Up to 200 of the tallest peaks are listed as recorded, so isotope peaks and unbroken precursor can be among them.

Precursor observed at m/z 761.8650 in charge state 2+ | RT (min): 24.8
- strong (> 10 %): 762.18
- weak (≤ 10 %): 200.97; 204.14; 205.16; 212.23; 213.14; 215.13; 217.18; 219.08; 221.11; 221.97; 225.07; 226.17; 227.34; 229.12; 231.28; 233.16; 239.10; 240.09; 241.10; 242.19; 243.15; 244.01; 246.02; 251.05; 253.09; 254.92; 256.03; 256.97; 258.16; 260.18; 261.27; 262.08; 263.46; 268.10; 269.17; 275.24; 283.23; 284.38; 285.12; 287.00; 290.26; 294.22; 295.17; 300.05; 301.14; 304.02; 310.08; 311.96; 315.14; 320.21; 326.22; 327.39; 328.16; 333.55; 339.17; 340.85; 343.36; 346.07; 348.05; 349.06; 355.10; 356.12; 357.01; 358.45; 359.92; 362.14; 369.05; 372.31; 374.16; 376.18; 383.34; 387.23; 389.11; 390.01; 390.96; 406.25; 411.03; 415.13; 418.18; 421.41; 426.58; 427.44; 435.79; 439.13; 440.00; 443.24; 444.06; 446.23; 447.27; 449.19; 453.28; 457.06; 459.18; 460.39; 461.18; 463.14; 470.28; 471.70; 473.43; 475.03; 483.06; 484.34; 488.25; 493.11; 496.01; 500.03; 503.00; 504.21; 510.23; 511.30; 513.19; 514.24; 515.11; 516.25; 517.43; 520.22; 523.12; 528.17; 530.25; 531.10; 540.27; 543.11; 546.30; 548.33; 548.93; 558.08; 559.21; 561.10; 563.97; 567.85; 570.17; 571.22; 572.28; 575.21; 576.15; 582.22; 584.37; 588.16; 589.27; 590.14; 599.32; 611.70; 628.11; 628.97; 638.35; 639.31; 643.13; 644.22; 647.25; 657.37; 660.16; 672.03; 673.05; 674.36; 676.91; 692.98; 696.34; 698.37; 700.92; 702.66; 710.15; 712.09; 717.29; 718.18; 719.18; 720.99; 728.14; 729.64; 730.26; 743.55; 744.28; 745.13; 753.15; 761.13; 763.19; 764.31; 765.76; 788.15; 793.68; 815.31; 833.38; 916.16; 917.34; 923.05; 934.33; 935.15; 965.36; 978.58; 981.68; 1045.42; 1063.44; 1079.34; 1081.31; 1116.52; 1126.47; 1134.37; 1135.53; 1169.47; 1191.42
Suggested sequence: HM[Oxidation]GTDYKVEIEGK
Probability: 0.75
Competing matches: other - 0.25
Neutral mass: 1521.715 Da
Fragment matches:
mz,ion
204.14,y2
285.12,b2
415.13,a4
443.24,b4
446.23,y4
540.27,b5-H2O
558.08,b5
559.21,b5+i
575.21,y5
674.36,y6
753.15,precursor-H2O²⁺

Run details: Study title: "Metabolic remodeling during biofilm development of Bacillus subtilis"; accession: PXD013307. Sample: Bacillus subtilis subsp. subtilis NCIB 3610 = ATCC 6051 = DSM 10. The sample: strain: NCIB 3610; material: pellicle biofilm cells; time: 32 h. The proteins underwent trypsin digestion. The fragmentation method was HCD. Low-resolution MS/MS; allow 0.5 m/z on fragment masses.